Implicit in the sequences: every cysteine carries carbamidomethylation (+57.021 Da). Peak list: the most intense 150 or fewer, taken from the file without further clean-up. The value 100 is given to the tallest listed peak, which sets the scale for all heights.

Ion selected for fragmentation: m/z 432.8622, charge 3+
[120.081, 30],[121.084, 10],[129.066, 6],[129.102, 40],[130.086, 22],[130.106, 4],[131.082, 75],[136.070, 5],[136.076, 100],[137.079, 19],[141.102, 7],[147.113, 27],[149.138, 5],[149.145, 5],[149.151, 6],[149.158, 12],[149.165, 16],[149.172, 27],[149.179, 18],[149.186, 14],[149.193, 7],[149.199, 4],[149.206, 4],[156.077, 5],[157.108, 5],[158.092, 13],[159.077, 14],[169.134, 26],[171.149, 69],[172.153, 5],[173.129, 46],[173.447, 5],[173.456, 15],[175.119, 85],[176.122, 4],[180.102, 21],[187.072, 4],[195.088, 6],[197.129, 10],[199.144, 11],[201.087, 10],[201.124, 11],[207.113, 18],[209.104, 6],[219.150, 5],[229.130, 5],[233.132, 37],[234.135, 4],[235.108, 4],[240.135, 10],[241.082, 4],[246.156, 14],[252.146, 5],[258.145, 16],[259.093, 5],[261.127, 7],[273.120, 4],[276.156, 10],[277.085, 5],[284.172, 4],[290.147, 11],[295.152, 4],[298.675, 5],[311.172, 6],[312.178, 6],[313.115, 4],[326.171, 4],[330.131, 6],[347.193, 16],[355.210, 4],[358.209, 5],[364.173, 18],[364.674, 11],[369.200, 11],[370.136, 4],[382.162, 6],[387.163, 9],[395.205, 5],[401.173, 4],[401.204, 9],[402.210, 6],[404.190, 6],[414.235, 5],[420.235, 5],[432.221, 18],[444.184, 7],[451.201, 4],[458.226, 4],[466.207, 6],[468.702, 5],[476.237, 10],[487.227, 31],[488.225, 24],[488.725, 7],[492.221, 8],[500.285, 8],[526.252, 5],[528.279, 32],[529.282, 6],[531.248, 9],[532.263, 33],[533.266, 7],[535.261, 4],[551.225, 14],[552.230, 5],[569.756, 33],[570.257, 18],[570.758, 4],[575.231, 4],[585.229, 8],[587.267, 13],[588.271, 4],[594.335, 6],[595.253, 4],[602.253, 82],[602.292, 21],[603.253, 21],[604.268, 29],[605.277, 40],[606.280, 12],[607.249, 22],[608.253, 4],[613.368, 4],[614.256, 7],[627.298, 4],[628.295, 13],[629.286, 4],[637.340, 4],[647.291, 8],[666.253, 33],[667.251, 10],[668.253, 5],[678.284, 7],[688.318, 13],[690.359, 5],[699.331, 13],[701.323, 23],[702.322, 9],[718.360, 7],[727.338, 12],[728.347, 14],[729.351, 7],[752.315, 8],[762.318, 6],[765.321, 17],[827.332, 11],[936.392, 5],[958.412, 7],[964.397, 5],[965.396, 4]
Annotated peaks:
- y1 +R, 175.119
- y3 +GH, 369.200
- y4 +Y, 532.263
- y5 +N[+0.9840], 647.291
- y6 +D, 762.318
- y9(2+) +YGR, 569.756
- y10(2+) +A, 605.277
- b2 +SA, 159.077
- b5 +YGR, 535.261
- b7 +DN[+0.9840], 765.321
- y1-H2O, 157.108
- y1-NH3, 158.092
- y2-NH3, 295.152
- y7-NH3(2+), 451.201
- y8-NH3, 958.412
- a2, 131.082
- int(RDN[+0.9840]), 387.163
- int(GRDN[+0.9840]), 444.184
- int(YGRD), 492.221
- imm. Y, 136.076
- imm. Y M+1, 137.079
- y1 M+1, 176.122
- y4 M+1, 533.266
- y9(2+) M+1, 570.257
- y9(2+) M+2, 570.758
Shortlist: {"SAYGRDN[+0.9840]YGHR": "98%"}
PTMs: deamidation on N7
Molecular formula: C54H77N19O19
Precursor error: +0.4 ppm
Explained intensity: 27%
Bonds covered: 7 of 10
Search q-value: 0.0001
Protein match: Large ribosomal subunit protein uL2 (rplB, Q8RIF8)
Organism: Fusobacterium nucleatum
Order not shown by the fragments: Y3-R5, G9-H10

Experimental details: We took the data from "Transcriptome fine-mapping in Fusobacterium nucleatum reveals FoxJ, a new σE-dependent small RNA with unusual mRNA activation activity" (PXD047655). Sample from Fusobacterium nucleatum subsp. nucleatum ATCC 23726. Conditions of this sample: strain: ATCC 23726; material: cells; genome: NZ_CP028109.1. Enzyme: trypsin. The fragmentation method was HCD, and the measurements were made on Orbitrap Fusion.